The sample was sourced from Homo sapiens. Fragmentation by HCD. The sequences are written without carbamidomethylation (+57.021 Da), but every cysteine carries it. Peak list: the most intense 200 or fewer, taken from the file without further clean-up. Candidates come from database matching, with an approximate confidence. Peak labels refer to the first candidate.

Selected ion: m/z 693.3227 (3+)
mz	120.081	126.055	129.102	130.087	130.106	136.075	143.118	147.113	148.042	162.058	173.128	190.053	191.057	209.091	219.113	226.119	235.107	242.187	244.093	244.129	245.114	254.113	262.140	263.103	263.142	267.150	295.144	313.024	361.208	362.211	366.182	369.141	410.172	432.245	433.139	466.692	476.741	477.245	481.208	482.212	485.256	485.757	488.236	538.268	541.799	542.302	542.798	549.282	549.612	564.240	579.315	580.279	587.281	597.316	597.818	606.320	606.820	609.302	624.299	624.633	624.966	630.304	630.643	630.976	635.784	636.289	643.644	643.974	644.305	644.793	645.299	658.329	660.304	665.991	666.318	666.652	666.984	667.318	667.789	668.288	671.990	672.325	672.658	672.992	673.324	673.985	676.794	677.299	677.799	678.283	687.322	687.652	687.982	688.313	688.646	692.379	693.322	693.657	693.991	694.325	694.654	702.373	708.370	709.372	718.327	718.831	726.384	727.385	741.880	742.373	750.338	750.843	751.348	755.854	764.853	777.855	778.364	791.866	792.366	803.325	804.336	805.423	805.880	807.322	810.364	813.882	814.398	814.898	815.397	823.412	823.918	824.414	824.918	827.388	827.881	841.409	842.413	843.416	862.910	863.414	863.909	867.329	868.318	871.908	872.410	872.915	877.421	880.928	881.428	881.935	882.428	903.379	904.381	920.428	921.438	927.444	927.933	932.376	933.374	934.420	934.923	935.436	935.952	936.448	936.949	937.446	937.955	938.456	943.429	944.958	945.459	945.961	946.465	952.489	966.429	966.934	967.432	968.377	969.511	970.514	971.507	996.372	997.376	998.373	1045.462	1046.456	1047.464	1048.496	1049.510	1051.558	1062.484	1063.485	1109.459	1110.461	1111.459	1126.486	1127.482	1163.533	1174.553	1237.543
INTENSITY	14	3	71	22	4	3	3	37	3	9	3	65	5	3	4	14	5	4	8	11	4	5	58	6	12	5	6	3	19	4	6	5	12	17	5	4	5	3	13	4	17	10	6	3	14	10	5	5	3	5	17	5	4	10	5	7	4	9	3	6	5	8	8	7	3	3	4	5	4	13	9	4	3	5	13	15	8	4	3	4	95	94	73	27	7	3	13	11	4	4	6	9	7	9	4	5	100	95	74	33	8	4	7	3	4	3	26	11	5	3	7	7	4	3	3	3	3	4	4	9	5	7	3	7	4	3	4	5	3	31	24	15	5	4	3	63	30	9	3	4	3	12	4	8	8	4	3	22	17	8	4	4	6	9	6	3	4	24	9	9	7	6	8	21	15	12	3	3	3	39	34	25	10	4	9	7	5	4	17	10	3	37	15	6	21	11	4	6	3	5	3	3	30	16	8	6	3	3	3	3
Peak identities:
120.081: immonium F
129.102: y1-18
130.087: y1-17
130.106: y1-18 iso1
136.075: immonium Y
147.113: y1
162.058: a1
190.053: b1
191.057: b1 iso1
219.113: int. FA
235.107: int. DF-28
242.187: int. LK
244.093: int. QD
244.129: y2-18
245.114: y2-17
254.113: b2-64
262.140: y2
263.103: int. DF
263.142: y2 iso1
267.150: int. FF-28
295.144: int. FF
361.208: y3
362.211: y3 iso1
366.182: int. FFA
369.141: b3-64
410.172: int. DFF
432.245: y4
433.139: b3
476.741: y8-17^2
477.245: y8-17^2 iso1
481.208: int. DFFA
482.212: int. DFFA iso1
485.256: y8^2
485.757: y8^2 iso1
538.268: int. KDFF
541.799: y9^2
542.302: y9^2 iso1
542.798: y9^2 iso2
549.282: y13^3
549.612: y13^3 iso1
564.240: int. YRDE
579.315: y5
597.316: y10-18^2
597.818: y10-18^2 iso1
606.320: y10^2
606.820: y10^2 iso1
630.304: y15^3
630.643: y15^3 iso1
630.976: y15^3 iso2
667.789: b10-18^2
668.288: b10-18^2 iso1
671.990: p-64^3
672.325: p-64^3 iso1
672.658: p-64^3 iso2
672.992: p-64^3 iso3
676.794: b10^2
677.299: b10^2 iso1
677.799: b10^2 iso2
687.322: p-18^3
687.652: p-17^3
687.982: p-17^3 iso1
688.313: p-17^3 iso2
688.646: p-17^3 iso3
693.322: p^3
693.657: p^3 iso1
693.991: p^3 iso2
694.325: p^3 iso3
708.370: y6-18
709.372: y6-18 iso1
726.384: y6
727.385: y6 iso1
741.880: y12^2
814.898: y13-17^2
815.397: y13-17^2 iso1
823.412: y13^2
823.918: y13^2 iso1
824.414: y13^2 iso2
824.918: y13^2 iso3
841.409: y7
842.413: y7 iso1
843.416: y7 iso2
867.329: b6
880.928: y14^2
881.428: y14^2 iso1
881.935: y14^2 iso2
932.376: b7-64
933.374: b7-64 iso1
935.952: y15-18^2
936.448: y15-17^2
936.949: y15-17^2 iso1
937.446: y15-17^2 iso2
937.955: y15-17^2 iso3
944.958: y15^2
945.459: y15^2 iso1
945.961: y15^2 iso2
946.465: y15^2 iso3
966.429: b15^2
966.934: b15^2 iso1
967.432: b15^2 iso2
968.377: a7
969.511: y8
970.514: y8 iso1
996.372: b7
997.376: b7 iso1
998.373: b7 iso2
1045.462: b8-64
1046.456: b8-64 iso1
1047.464: b8-64 iso2
1109.459: b8
1110.461: b8 iso1
1111.459: b8 iso2
1237.543: b9
Peptide call: [Acetyl]-M[Oxidation]QDYRDELKDFFAVDK 99%
Elemental formula: C92H136N22O31S; Theoretical neutral mass: 2076.9463 Da; Mass error: +0.0 ppm; Share of listed intensity explained: 82%; Protein match: Condensin-2 complex subunit D3 (NCAPD3, P42695); Neutral mass: 2076.946 Da; Order taken from the database: R5-D6